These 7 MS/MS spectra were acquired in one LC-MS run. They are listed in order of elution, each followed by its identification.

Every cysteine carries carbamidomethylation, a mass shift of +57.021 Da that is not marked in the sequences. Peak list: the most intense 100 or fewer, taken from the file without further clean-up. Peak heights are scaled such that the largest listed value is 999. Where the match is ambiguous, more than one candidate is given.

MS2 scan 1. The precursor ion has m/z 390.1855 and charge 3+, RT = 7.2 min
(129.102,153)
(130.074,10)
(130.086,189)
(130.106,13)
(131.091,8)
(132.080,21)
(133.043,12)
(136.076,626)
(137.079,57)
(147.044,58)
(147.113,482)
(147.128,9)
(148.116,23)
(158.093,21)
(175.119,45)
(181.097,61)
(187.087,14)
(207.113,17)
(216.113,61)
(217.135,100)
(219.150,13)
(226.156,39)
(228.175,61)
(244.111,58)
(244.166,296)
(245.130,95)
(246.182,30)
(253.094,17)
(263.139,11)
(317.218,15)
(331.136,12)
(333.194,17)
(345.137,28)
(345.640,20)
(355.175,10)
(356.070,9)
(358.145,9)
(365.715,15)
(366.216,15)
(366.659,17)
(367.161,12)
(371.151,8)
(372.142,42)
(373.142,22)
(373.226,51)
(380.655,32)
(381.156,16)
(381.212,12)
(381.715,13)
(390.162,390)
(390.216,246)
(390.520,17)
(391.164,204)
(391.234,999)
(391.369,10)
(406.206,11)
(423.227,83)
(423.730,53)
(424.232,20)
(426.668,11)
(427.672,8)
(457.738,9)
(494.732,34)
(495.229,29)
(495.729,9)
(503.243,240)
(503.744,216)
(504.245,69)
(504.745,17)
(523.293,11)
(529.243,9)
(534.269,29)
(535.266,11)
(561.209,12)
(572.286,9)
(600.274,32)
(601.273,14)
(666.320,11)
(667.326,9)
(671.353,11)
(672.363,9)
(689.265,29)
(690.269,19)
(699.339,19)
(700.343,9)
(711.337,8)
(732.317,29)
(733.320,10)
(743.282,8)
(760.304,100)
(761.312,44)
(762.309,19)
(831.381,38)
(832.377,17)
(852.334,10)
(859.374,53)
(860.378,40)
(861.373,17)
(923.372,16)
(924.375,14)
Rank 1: YCDREQAVK
Certainty: 99%
PTMs: only the fixed ones | Molecular formula: C48H77N15O17S | Error: +0.4 ppm | Order taken from the database: R4-Q6
Explained peaks: 147.113 = y1, 246.182 = y2, 317.218 = y3, 365.715 = y6^2, 423.227 = y7^2, 503.243 = y8^2, 852.334 = b6, 426.668 = b6^2, 923.372 = b7, 129.102 = y1-H2O, 130.086 = y1-NH3, 494.732 = y8-NH3^2, 561.209 = int CDRE, 133.043 = imm C(cam), 136.076 = imm Y, 130.106 = y1-H2O+i, 131.091 = y1-NH3+i, 137.079 = imm Y+i, 148.116 = y1+i, 423.730 = y7^2+i, 424.232 = y7^2+2i, 495.229 = y8-NH3^2+i, 495.729 = y8-NH3^2+2i, 503.744 = y8^2+i, 504.245 = y8^2+2i, 504.745 = y8^2+3i, 924.375 = b7+i

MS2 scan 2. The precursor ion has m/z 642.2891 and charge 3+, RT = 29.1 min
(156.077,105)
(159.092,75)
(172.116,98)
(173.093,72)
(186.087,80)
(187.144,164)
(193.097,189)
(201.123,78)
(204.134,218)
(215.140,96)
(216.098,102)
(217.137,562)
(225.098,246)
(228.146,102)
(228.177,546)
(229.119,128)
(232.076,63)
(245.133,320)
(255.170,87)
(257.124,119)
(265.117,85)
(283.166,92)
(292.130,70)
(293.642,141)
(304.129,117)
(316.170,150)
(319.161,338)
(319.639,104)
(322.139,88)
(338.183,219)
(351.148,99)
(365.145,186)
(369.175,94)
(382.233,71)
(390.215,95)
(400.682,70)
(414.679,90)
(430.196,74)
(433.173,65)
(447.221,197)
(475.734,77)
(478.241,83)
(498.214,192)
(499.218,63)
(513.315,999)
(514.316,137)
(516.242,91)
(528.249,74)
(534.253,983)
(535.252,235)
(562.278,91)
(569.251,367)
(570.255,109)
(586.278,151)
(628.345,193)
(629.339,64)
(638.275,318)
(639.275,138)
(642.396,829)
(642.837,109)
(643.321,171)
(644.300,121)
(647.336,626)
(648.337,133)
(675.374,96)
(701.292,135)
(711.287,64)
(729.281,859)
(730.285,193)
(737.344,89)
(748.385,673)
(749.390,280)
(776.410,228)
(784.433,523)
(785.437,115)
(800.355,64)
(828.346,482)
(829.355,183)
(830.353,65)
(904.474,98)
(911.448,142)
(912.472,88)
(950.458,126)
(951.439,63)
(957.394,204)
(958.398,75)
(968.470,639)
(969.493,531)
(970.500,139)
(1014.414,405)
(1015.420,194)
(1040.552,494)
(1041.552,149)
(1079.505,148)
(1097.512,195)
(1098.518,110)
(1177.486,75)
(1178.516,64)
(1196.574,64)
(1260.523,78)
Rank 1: SHLCACVEGYTLSQDGK
Certainty: 99%
PTMs: only the fixed ones | Molecular formula: C79H125N23O29S2 | Error: -0.0 ppm | Order taken from the database: S1-H2, G16-K17
Explained peaks: 204.134 = y2, 319.161 = y3, 447.221 = y4, 534.253 = y5, 647.336 = y6, 748.385 = y7, 911.448 = y8, 968.470 = y9, 1097.512 = y10, 1196.574 = y11, 225.098 = b2, 338.183 = b3, 498.214 = b4, 569.251 = b5, 729.281 = b6, 365.145 = b6^2, 828.346 = b7, 414.679 = b7^2, 957.394 = b8, 1014.414 = b9, 1177.486 = b10, 430.196 = y4-NH3, 516.242 = y5-H2O, 950.458 = y9-H2O, 951.439 = y9-NH3, 475.734 = y9-H2O^2, 1079.505 = y10-H2O, 1260.523 = b11-H2O, 800.355 = a7, 187.144 = int TL-CO, 201.123 = int LS, 215.140 = int TL, 216.098 = int SQ, 229.119 = int VE, 232.076 = int CA, 265.117 = int YT, 304.129 = int GYT-H2O, 322.139 = int GYT, 499.218 = b4+i, 535.252 = y5+i, 570.255 = b5+i, 648.337 = y6+i, 730.285 = b6+i, 749.390 = y7+i, 829.355 = b7+i, 830.353 = b7+2i, 958.398 = b8+i, 1015.420 = b9+i, 1098.518 = y10+i
Apparently also in the isolation window: MLAGQGVDPGLAR (2+, m/z 642.84): 245.133 = b2, 316.170 = b3, 513.315 = y5, 628.345 = y6, 784.433 = y8, 1040.552 = y11

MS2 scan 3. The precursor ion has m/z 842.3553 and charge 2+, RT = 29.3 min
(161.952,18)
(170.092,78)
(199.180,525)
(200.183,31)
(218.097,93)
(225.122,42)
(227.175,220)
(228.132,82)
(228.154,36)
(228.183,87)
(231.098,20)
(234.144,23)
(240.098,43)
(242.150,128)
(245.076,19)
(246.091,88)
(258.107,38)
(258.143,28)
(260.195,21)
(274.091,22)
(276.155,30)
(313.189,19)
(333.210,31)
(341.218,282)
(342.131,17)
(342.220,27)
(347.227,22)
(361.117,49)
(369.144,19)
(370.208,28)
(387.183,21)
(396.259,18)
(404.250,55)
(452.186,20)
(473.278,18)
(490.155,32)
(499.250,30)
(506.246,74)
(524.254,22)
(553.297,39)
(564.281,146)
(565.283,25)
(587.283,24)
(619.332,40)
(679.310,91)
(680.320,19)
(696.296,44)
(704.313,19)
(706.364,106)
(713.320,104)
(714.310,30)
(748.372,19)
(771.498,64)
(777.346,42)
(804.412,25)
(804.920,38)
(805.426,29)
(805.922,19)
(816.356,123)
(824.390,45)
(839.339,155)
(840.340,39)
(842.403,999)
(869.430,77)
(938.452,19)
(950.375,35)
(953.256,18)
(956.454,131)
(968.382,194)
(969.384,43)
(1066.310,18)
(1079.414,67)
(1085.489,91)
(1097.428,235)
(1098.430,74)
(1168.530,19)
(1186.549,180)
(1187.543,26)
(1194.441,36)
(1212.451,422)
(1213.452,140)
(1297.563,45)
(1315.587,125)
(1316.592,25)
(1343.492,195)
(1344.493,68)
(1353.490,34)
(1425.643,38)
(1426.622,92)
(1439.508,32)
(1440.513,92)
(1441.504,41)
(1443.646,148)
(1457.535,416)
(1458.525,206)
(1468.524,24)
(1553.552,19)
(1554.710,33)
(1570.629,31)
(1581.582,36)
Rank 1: IINMDEECDCGSLK
Certainty: 99%
PTMs: only the fixed ones | Molecular formula: C66H110N18O27S3 | Error: +0.6 ppm | Order taken from the database: L13-K14
Explained peaks: 260.195 = y2, 347.227 = y3, 404.250 = y4, 564.281 = y5, 679.310 = y6, 839.339 = y7, 968.382 = y8, 1097.428 = y9, 1212.451 = y10, 1343.492 = y11, 1457.535 = y12, 1570.629 = y13, 227.175 = b2, 341.218 = b3, 587.283 = b5, 950.375 = y8-H2O, 1079.414 = y9-H2O, 1194.441 = y10-H2O, 1440.513 = y12-NH3, 199.180 = a2, 218.097 = int NM-CO, 228.132 = int IN, 245.076 = int DE, 246.091 = int NM, 258.143 = int GSL, 361.117 = int NMD, 200.183 = a2+i, 342.220 = b3+i, 565.283 = y5+i, 840.340 = y7+i, 969.384 = y8+i, 1098.430 = y9+i, 1213.452 = y10+i, 1344.493 = y11+i, 1441.504 = y12-NH3+i

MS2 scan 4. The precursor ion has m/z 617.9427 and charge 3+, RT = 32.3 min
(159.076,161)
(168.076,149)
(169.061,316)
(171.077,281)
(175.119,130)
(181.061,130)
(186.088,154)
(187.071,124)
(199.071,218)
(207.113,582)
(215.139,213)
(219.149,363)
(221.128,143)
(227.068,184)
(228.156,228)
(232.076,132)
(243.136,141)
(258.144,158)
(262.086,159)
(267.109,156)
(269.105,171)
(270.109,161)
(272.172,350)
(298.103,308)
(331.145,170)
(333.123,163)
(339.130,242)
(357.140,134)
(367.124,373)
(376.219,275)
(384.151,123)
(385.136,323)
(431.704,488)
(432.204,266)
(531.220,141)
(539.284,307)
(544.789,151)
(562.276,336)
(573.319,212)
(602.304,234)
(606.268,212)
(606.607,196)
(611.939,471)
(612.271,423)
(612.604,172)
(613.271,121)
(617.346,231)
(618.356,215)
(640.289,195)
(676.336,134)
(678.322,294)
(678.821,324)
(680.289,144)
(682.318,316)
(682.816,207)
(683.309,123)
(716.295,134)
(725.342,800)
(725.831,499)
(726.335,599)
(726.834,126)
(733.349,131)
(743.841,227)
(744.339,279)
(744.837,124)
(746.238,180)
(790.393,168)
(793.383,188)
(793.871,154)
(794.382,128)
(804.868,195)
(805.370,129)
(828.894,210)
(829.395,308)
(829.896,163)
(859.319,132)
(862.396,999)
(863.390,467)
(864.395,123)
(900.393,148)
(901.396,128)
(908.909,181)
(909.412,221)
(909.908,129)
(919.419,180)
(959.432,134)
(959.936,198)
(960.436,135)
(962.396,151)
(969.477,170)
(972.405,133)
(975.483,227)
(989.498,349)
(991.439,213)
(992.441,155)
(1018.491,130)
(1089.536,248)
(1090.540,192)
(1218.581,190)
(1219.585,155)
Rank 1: QDGTSCDLIHYCLGGR
Certainty: 99%
PTMs: only the fixed ones | Molecular formula: C75H118N24O27S2 | Error: +1.2 ppm | Order taken from the database: Q1-D2, G3-T4, C12-G15
Explained peaks: 175.119 = y1, 562.276 = y5, 725.342 = y6, 862.396 = y7, 431.704 = y7^2, 975.483 = y8, 544.789 = y9^2, 602.304 = y10^2, 682.318 = y11^2, 725.831 = y12^2, 804.868 = y14^2, 227.068 = b2-NH3, 384.151 = b4-H2O, 385.136 = b4-NH3, 746.238 = b7-H2O, 859.319 = b8-H2O, 972.405 = b9-H2O, 611.939 = precursor-H2O^3, 331.145 = int CLG, 432.204 = y7^2+i, 612.271 = precursor-H2O^3+i, 612.604 = precursor-H2O^3+2i, 682.816 = y11^2+i, 726.335 = y12^2+i, 726.834 = y12^2+2i, 805.370 = y14^2+i
Apparently also in the isolation window: QGESFTCAVMHEAVENHYTQK (4+, m/z 617.28): 186.088 = b2, 376.219 = y3, 539.284 = y4, 1018.491 = y8, 1089.536 = y9, 1218.581 = y10

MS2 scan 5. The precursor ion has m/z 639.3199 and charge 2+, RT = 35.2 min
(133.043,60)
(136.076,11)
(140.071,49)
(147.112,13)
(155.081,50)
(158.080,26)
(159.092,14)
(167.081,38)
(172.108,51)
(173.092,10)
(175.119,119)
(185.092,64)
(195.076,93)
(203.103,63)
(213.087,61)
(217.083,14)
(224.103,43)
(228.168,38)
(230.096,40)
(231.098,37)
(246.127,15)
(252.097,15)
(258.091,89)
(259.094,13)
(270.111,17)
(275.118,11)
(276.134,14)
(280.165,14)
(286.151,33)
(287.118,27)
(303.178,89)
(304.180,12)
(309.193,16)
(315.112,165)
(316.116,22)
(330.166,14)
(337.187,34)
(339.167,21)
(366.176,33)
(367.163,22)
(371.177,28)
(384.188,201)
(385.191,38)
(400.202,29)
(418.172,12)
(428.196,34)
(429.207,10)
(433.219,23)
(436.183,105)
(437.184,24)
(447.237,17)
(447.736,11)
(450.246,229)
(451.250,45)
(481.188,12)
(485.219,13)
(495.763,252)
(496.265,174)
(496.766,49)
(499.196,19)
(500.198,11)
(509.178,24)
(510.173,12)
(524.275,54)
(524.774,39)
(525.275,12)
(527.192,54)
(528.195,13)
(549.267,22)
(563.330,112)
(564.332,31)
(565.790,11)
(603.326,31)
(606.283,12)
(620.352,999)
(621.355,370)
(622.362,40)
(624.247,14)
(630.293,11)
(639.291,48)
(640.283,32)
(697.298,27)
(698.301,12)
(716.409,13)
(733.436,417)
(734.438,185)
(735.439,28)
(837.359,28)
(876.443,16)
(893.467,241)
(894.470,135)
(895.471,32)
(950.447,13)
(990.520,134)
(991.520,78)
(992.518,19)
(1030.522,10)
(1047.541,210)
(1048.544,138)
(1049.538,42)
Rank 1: ETGPCLGLFQR
Certainty: 99%
PTMs: only the fixed ones | Molecular formula: C55H88N16O17S | Error: +1.4 ppm | Order taken from the database: E1-T2
Explained peaks: 175.119 = y1, 303.178 = y2, 450.246 = y3, 563.330 = y4, 620.352 = y5, 733.436 = y6, 893.467 = y7, 447.237 = y7^2, 990.520 = y8, 495.763 = y8^2, 1047.541 = y9, 524.275 = y9^2, 286.151 = y2-NH3, 433.219 = y3-NH3, 603.326 = y5-NH3, 716.409 = y6-NH3, 876.443 = y7-NH3, 1030.522 = y9-NH3, 565.790 = y10-H2O^2, 213.087 = b2-H2O, 270.111 = b3-H2O, 367.163 = b4-H2O, 527.192 = b5-H2O, 697.298 = b7-H2O, 203.103 = a2, 155.081 = int GP, 230.096 = int PC-CO, 258.091 = int PC, 276.134 = int FQ, 315.112 = int GPC, 371.177 = int PCL, 428.196 = int GPCL, 133.043 = imm C(cam), 259.094 = int PC+i, 304.180 = y2+i, 316.116 = int GPC+i, 447.736 = y7^2+i, 451.250 = y3+i, 496.265 = y8^2+i, 496.766 = y8^2+2i, 524.774 = y9^2+i, 525.275 = y9^2+2i, 528.195 = b5-H2O+i, 564.332 = y4+i, 621.355 = y5+i, 622.362 = y5+2i, 698.301 = b7-H2O+i, 734.438 = y6+i, 735.439 = y6+2i, 894.470 = y7+i, 895.471 = y7+2i, 991.520 = y8+i, 992.518 = y8+2i, 1048.544 = y9+i
Apparently also in the isolation window: TDLLNVCMDAK (2+, m/z 640.31): 147.112 = y1, 217.083 = b2, 330.166 = b3, 624.247 = y5, 837.359 = y7, 950.447 = y8

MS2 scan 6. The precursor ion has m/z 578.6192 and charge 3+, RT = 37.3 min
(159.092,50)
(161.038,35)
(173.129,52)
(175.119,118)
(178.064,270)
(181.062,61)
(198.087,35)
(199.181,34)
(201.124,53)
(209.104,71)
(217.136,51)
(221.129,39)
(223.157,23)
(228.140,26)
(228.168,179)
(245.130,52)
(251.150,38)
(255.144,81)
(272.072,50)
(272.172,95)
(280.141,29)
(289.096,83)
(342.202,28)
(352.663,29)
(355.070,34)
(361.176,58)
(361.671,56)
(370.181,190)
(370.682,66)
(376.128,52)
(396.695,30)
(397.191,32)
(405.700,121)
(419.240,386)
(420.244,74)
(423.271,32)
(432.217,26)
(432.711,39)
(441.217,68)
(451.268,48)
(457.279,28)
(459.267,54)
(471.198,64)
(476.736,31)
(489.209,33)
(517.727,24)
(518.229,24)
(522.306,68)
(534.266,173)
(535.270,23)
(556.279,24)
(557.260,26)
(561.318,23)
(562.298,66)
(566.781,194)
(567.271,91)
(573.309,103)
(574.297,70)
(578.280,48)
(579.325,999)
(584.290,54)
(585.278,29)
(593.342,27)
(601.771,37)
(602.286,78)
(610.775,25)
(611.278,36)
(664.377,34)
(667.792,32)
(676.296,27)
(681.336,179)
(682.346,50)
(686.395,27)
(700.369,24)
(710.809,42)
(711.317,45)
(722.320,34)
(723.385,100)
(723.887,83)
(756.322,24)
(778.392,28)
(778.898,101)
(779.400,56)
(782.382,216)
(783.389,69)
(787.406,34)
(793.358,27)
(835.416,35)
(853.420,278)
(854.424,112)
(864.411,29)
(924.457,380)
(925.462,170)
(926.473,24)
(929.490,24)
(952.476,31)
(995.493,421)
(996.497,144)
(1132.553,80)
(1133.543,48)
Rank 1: CQSLLHAAATFDFPR
Certainty: 99%
PTMs: only the fixed ones | Molecular formula: C77H116N22O22S | Error: +0.1 ppm | Order taken from the database: none
Explained peaks: 175.119 = y1, 272.172 = y2, 419.240 = y3, 534.266 = y4, 681.336 = y5, 782.382 = y6, 853.420 = y7, 924.457 = y8, 995.493 = y9, 1132.553 = y10, 566.781 = y10^2, 723.385 = y13^2, 787.406 = y14^2, 289.096 = b2, 376.128 = b3, 489.209 = b4, 370.181 = b6^2, 405.700 = b7^2, 441.217 = b8^2, 476.736 = b9^2, 255.144 = y2-NH3, 835.416 = y7-H2O, 778.898 = y14-NH3^2, 272.072 = b2-NH3, 471.198 = b4-H2O, 584.290 = b5-H2O, 361.176 = b6-H2O^2, 361.671 = b6-NH3^2, 793.358 = b7-NH3, 396.695 = b7-H2O^2, 397.191 = b7-NH3^2, 864.411 = b8-NH3, 432.217 = b8-H2O^2, 173.129 = int SL-CO, 201.124 = int SL, 209.104 = int HA, 223.157 = int LH-CO, 245.130 = int FP, 251.150 = int LH, 280.141 = int HAA, 451.268 = int SLLH, 370.682 = b6^2+i, 420.244 = y3+i, 535.270 = y4+i, 723.887 = y13^2+i, 779.400 = y14-NH3^2+i, 783.389 = y6+i, 854.424 = y7+i, 925.462 = y8+i, 926.473 = y8+2i, 996.497 = y9+i

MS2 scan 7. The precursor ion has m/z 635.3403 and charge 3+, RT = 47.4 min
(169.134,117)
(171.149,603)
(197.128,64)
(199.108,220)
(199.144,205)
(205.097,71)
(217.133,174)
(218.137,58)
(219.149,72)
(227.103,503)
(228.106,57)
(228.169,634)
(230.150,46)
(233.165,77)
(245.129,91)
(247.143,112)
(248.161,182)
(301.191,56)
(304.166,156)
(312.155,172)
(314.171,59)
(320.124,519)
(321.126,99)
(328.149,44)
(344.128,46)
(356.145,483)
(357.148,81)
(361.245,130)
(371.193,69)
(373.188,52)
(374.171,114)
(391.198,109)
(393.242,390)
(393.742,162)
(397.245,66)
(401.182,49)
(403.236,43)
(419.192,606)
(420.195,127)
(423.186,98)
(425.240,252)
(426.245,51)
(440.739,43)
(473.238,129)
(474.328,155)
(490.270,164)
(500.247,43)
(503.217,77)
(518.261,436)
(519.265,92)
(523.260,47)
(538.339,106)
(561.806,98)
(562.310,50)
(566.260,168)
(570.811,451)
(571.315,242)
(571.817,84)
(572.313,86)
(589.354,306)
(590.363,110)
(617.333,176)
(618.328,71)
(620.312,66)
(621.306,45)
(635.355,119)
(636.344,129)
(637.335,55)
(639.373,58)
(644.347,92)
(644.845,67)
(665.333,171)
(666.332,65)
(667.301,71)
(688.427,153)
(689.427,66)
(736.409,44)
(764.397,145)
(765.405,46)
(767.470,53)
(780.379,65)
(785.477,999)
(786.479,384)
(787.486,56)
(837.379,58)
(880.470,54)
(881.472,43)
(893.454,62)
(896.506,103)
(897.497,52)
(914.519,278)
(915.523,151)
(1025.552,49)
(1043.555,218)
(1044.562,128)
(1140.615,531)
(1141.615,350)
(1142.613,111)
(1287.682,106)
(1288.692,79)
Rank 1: VVDGFVFPEEPVDLLTK
Certainty: 99%
PTMs: none | Molecular formula: C90H138N18O27 | Error: +0.6 ppm | Order taken from the database: T16-K17
Explained peaks: 248.161 = y2, 361.245 = y3, 474.328 = y4, 589.354 = y5, 688.427 = y6, 785.477 = y7, 393.242 = y7^2, 914.519 = y8, 1043.555 = y9, 1140.615 = y10, 570.811 = y10^2, 1287.682 = y11, 644.347 = y11^2, 199.144 = b2, 314.171 = b3, 371.193 = b4, 518.261 = b5, 617.333 = b6, 764.397 = b7, 230.150 = y2-H2O, 767.470 = y7-H2O, 896.506 = y8-H2O, 897.497 = y8-NH3, 1025.552 = y9-H2O, 561.806 = y10-H2O^2, 500.247 = b5-H2O, 171.149 = a2, 490.270 = a5, 169.134 = int PV-CO, 197.128 = int PV, 199.108 = int PE-CO, 205.097 = int GF, 217.133 = int FP-CO, 219.149 = int FV-CO, 227.103 = int PE, 245.129 = int FP, 247.143 = int FV, 304.166 = int GFV, 312.155 = int PVD, 320.124 = int DGF, 356.145 = int PEE, 374.171 = int FPE, 419.192 = int VDGF, 425.240 = int PVDL, 473.238 = int VFPE, 503.217 = int FPEE, 639.373 = int PVDLLT, 218.137 = int FP-CO+i, 228.106 = int PE+i, 321.126 = int DGF+i, 357.148 = int PEE+i, 393.742 = y7^2+i, 420.195 = int VDGF+i, 426.245 = int PVDL+i, 519.265 = b5+i, 562.310 = y10-H2O^2+i, 571.315 = y10^2+i, 571.817 = y10^2+2i, 572.313 = y10^2+3i, 644.845 = y11^2+i, 689.427 = y6+i, 765.405 = b7+i, 786.479 = y7+i, 787.486 = y7+2i, 915.523 = y8+i, 1044.562 = y9+i, 1141.615 = y10+i, 1142.613 = y10+2i, 1288.692 = y11+i

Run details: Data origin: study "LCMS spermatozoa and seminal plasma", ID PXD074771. The biological material was derived from Equus caballus. Ejaculates separated into seminal plasma and sperm pellet; proteins digested and analysed by Vanquish nanoLC with Orbitrap Exploris 240 in DDA mode; Sequest HT search against horse UniProt proteome, 1% FDR. Conditions of this sample: material: seminal plasma. Proteolysis: trypsin. Fragmentation used: HCD.